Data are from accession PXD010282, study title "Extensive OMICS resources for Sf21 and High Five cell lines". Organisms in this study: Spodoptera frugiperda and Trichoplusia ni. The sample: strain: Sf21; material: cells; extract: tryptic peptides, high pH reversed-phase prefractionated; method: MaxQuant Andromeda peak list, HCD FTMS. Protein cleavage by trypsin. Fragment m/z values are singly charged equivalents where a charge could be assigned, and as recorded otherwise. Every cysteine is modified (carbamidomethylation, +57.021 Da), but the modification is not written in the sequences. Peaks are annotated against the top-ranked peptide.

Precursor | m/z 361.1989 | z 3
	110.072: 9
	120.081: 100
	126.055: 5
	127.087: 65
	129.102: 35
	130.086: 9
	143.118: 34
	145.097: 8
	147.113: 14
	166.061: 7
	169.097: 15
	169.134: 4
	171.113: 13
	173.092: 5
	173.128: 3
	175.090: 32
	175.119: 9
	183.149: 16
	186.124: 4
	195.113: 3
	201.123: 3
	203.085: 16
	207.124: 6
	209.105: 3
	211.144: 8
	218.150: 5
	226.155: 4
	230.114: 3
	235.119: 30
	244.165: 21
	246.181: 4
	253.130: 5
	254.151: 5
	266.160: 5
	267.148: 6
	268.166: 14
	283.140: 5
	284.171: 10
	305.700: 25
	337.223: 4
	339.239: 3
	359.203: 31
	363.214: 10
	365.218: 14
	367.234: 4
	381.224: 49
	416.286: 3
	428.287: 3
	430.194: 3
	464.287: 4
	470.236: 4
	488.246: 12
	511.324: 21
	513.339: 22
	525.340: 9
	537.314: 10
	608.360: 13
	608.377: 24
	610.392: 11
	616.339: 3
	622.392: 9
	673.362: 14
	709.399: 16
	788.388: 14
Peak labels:
* 147.113 = y1 +K
* 284.171 = y2 +H
* 381.224 = y3 +P
* 537.314 = y5 +GV
* 709.399 = y7 +TA
* 203.085 = b2 +AM
* 129.102 = y1-18
* 130.086 = y1-17
* 266.160 = y2-18
* 267.148 = y2-17
* 363.214 = y3-18
* 175.090 = a2
* 230.114 = int TAG
* 254.151 = int GVP
* 110.072 = immonium H
Top candidate: AMAVTAGVPHK [confident]
PTMs: none
Calculated monoisotopic mass: 1080.5750 Da
Precursor error: -0.1 ppm
Intensity explained: 26%
Bond coverage: 6 of 10
Stretches of unproven order: A1-M2, A3-V4, T5-A6, G7-V8